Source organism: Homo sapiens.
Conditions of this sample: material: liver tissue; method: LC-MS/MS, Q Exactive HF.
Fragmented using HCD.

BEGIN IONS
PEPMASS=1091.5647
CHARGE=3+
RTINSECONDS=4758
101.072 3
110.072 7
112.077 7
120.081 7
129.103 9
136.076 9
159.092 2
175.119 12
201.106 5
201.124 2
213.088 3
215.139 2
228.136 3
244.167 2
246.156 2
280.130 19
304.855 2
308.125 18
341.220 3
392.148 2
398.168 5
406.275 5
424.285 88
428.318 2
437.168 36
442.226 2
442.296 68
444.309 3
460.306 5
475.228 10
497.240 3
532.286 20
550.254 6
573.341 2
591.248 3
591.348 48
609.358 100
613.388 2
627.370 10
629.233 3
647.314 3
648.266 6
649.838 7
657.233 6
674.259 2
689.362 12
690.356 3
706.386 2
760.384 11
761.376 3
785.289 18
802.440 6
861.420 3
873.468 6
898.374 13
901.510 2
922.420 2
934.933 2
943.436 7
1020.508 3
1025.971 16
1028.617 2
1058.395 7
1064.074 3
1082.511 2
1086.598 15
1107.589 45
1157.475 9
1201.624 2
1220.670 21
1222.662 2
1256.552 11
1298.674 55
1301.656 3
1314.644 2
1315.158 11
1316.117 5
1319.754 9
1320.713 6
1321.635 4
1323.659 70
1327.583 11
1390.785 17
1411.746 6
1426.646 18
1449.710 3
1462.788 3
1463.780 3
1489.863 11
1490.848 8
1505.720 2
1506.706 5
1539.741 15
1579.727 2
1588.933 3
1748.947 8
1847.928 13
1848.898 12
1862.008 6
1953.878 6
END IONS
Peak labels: 175.12 [y1]; 532.29 [y6]; 647.31 [y7]; 760.38 [y8]; 873.47 [y9]; 1107.59 [y11]; 1220.67 [y12]; 1319.75 [y13]; 1390.79 [y14]; 1489.86 [y15]; 1588.93 [y16]; 1748.95 [y17]; 1862.01 [y18]; 1064.07 [y20²⁺]; 1323.66 [y24²⁺]; 627.37 [b5]; 1314.64 [y24-H2O²⁺]; 1315.16 [y24-NH3²⁺]; 609.36 [b5-H2O]; 1506.71 [b12-H2O]; 101.07 [imm. Q]; 110.07 [imm. H]
Interpretation: [Carbamyl]-DIAKRTC[Carbamidomethyl]EEHQLC[Carbamidomethyl]VVAVLPHILDTGAAGR
Probability correct: 0.95
PTMs: carbamylation on the N-terminus, carbamidomethylation on C7 and carbamidomethylation on C13; Precursor mass error: +5.2 ppm; Matched intensity: 35%; Bond coverage: 15 of 28; Protein match: Protein disulfide-isomerase A6 (PDIA6, Q15084); Residues the ladder does not order: D1-R5, T6-E9, H10-Q11, P19-H20, T24-G28